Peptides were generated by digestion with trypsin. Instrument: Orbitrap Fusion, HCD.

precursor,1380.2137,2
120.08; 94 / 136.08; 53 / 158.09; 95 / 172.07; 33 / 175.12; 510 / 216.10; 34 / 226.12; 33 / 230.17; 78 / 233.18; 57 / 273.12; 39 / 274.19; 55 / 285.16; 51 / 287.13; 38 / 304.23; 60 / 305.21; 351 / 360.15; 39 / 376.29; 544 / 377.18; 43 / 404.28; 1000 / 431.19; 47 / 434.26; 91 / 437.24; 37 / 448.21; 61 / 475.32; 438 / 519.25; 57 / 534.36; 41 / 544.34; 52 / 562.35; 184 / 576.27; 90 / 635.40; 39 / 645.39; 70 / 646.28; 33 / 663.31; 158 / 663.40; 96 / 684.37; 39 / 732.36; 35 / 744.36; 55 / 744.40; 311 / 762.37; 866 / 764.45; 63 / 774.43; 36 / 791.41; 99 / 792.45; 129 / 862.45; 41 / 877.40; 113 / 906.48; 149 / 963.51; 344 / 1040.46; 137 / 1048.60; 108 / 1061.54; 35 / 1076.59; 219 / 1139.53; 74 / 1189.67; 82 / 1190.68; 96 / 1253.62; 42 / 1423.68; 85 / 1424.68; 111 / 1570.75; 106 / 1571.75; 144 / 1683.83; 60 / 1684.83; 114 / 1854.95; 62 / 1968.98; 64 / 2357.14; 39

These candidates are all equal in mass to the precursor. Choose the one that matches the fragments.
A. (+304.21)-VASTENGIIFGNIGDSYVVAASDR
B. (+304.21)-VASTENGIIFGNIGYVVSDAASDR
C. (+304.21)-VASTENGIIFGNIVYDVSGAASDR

It is C, (+304.21)-VASTENGIIFGNIVYDVSGAASDR.

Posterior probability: 0.99
Annotation: 120.08: immonium F; 136.08: immonium Y; 158.09: y1-NH3; 172.07: internal-NG; 175.12: y1; 216.10: internal-SGA; 273.12: y2-NH3; 285.16: internal-NGI; 287.13: internal-SGAA; 305.21: intact tag; 360.15: y3-NH3; 376.29: a1; 377.18: y3; 404.28: b1; 431.19: y4-NH3; 448.21: y4; 475.32: b2; 519.25: y5; 534.36: a3; 544.34: b3-H2O; 562.35: b3; 576.27: y6; 635.40: a4; 645.39: b4-H2O; 646.28: y7-NH3; 663.31: y7; 663.40: b4; 744.36: y8-H2O; 762.37: y8; 764.45: a5; 774.43: b5-H2O; 792.45: b5; 877.40: y9; 906.48: b6; 963.51: b7; 1040.46: y10; 1048.60: a8; 1076.59: b8; 1139.53: y11; 1189.67: b9; 1190.68: b9 iso1; 1423.68: y14; 1424.68: y14 iso1; 1570.75: y15; 1571.75: y15 iso1; 1683.83: y16; 1684.83: y16 iso1